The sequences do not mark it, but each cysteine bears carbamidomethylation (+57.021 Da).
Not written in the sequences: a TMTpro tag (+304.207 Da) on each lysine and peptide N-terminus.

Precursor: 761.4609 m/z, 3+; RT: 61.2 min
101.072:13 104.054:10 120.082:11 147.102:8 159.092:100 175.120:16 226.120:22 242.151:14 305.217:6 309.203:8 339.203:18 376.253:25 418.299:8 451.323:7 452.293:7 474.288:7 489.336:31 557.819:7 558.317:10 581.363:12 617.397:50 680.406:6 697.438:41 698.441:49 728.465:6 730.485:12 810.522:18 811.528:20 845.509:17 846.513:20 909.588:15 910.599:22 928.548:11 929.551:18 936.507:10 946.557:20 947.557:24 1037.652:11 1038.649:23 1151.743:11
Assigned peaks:
- 159.092: Imm-W
- 617.397: b3
- 697.438: y6
- 489.336: b2
- 376.253: b1
- 947.557: b6 isotope
- 226.120: internal PQ
- 946.557: b6
- 810.522: y7
- 339.203: internal IPQ
- 845.509: b5
- 175.120: y1
- 909.588: y8
- 242.151: internal IQ
- 101.072: Imm-Q
- 730.485: b4
- 928.548: b6-H2O
- 1037.652: y9
- 305.217: cleaved tag
- 680.406: y6-NH3
Sequences that fit:
1) AIQIDTWLQVIPQLIAR [confident]
Formula: C100[13C]7H177N25[15N]2O27; Monoisotopic mass: 2281.3483 Da; Error: +5.5 ppm; Intensity explained: 63%; Bonds covered: 11 of 16; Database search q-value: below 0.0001; Protein's organism: Mus musculus; Observed mass: 2281.361 Da; Residues the ladder does not order: W7-L8, P12-A16

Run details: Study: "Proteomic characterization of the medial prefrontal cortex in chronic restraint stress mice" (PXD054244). Origin (species): Mus musculus. Medial prefrontal cortex lysed in SDS buffer with protease inhibitors, reduced with DTT, alkylated with iodoacetamide, acetone precipitated, digested, TMT labelled; LC-MS/MS on Orbitrap Fusion Lumos. Proteolysis was carried out with trypsin. Analysis was carried out on Orbitrap Fusion Lumos.